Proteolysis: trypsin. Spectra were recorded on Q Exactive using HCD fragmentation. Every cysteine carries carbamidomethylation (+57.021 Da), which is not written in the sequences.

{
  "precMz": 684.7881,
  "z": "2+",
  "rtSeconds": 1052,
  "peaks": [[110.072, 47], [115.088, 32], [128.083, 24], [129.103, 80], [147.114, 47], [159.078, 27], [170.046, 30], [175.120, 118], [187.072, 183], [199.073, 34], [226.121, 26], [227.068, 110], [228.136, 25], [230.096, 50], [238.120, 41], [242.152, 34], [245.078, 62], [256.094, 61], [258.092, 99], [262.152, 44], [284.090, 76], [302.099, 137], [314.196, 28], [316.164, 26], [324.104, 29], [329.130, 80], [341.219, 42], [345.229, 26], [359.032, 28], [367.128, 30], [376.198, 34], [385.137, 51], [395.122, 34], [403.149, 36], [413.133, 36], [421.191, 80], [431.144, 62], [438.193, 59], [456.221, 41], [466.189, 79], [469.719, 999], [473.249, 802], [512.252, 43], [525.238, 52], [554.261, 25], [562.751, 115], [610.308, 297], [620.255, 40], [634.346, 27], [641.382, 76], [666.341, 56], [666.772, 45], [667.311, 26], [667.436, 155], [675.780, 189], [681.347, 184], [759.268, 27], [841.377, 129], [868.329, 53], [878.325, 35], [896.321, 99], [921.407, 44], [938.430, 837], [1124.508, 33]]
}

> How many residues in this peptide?
12 residues in total.

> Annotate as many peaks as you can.
y1	175.120
y2	262.152
y3	376.198
y4	473.249
y5	610.308
y6	681.347
y7	841.377
y7++	421.191
y8	938.430
y8++	469.719
y10++	562.751
b2	245.078
b3	302.099
b4	431.144
b7	759.268
b8	896.321
y4-NH3	456.221
y8-NH3	921.407
y9-H2O++	525.238
b2-H2O	227.068
b3-H2O	284.090
b4-H2O	413.133
a4	403.149
a8	868.329
p-H2O++	675.780
internal GE-CO	159.078
internal GE	187.072
internal PC-CO	230.096
internal PC	258.092
internal PCA	329.130
internal PCAH	466.189
immonium H	110.072

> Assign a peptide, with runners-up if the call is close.
EDGEPCAHPNSR
Estimated probability: 99%

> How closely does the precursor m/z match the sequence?
We calculate m/z 684.7835, so the error is +6.7 ppm.